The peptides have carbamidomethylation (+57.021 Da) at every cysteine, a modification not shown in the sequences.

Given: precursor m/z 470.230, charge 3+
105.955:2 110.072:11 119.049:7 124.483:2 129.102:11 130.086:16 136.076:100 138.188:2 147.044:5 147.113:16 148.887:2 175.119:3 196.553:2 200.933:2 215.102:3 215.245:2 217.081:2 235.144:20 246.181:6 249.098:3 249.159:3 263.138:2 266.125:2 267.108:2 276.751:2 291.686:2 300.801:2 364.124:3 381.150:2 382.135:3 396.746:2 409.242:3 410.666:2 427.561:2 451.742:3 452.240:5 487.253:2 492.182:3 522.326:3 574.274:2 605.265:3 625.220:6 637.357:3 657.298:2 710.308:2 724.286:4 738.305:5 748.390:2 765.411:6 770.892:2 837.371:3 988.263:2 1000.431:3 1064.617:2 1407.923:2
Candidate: YVDEHQDLYVK (prob. 0.99)
Mods: none | Theoretical neutral mass: 1407.6670 Da | Intensity explained: 71% | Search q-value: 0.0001 | Taxon: Sparus aurata | Precursor neutral mass: 1407.668 Da | Order not fixed by the main ion series: Y1-V2, D3-E4
Peak labels: {"imm(Y)": 136.076, "a2": 235.144, "y1-NH3": 130.086, "y1": 147.113, "imm(H)": 110.072, "y1-H2O": 129.102, "y6": 765.411, "y2": 246.181, "y7++": 451.742, "y5": 637.357, "int. EH-H2O": 249.098, "int. DEH": 382.135, "y3": 409.242, "int. VD": 215.102, "y4": 522.326, "b8": 1000.431, "int. DEH-H2O": 364.124, "int. HQD": 381.150, "y6-NH3": 748.390, "int. HQ": 266.125, "int. EH": 267.108, "b2": 263.138}

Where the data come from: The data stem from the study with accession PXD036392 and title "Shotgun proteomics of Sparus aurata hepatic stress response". The sample derives from Sparus aurata. Conditions of this sample: material: liver; trial: overcrowding; time: 54 days. Digestion protease: trypsin. Tandem mass spectra were obtained on Q Exactive.